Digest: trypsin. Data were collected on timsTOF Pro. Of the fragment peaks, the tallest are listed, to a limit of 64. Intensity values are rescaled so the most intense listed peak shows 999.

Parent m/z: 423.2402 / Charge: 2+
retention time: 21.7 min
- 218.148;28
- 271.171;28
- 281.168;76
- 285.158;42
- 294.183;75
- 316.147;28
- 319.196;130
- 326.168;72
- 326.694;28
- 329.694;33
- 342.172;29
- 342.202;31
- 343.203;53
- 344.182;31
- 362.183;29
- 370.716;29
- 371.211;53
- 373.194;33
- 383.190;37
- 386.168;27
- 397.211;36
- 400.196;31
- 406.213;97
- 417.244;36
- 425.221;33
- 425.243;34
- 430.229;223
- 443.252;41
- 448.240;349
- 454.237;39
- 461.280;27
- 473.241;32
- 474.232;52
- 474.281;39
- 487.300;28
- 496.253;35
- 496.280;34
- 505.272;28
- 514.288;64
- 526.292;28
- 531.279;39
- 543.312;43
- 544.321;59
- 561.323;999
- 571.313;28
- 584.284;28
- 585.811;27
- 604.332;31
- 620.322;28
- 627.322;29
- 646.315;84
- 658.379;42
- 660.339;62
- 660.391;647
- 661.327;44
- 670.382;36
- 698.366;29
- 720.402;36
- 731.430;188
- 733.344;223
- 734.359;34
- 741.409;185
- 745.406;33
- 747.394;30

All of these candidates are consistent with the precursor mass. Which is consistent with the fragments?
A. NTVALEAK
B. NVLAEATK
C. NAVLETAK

(C)
Compare the matched b and y ions: 2 for A, 3 for B and 8 for C.

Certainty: 99%
Matched peaks: y_2 = 218.148 | y_3 = 319.196 | y_4 = 448.240 | y_5 = 561.323 | y_5++ = 281.168 | y_6 = 660.391 | y_7 = 731.430 | b_3 = 285.158 | y_4-H2O = 430.229 | y_5-H2O = 543.312 | internal LET-H2O = 326.168 | internal VLE = 342.202 | internal LET = 344.182 | internal VLET = 443.252